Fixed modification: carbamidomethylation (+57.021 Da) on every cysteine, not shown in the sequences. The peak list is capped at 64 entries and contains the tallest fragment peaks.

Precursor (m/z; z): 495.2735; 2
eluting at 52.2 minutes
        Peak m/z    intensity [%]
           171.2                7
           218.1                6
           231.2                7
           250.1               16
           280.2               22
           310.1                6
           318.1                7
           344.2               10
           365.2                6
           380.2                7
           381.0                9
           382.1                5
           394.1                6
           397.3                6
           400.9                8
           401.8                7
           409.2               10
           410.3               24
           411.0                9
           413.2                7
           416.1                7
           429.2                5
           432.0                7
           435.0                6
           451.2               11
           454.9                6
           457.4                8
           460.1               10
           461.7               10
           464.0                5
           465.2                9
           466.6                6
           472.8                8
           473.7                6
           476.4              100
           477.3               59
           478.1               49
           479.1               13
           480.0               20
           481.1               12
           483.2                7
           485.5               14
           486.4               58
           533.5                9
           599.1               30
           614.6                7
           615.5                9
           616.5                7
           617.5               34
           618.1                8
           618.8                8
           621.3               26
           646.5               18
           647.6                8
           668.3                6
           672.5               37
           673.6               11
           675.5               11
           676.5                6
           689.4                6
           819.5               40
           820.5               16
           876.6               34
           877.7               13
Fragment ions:
y5	615.5
y6 +G	672.5
y7 +F	819.5
y7²⁺	410.3
y8 +G	876.6
b2 +IG	171.2
b3 +F	318.1
parent-H2O²⁺	486.4
y6 iso1	673.6
y7 iso1	820.5
y8 iso1	877.7
Proposed peptides: {"IGFGSFVEK[Label:13C(6)]": "very likely"}
Molecular formula: C41[13C]6H70N10O13
Calculated monoisotopic mass: 988.5325 Da
Precursor mass error: -0.1 ppm
Matched intensity: 26%
Stretches of unproven order: S5-K9

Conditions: The sample was obtained from Homo sapiens. Experimental condition: strain: SiHa; material: cell lysate streptavidin pull-down eluate; time: 24 h after transfection; extract: streptavidin affinity purification; silac mix: SBP-IFITM1 pull-down vs SBP-empty vector pull-down. Protease: trypsin. MS instrument: LTQ Orbitrap Elite | fragmentation: CID. Fragment m/z values are accurate only to about 0.5.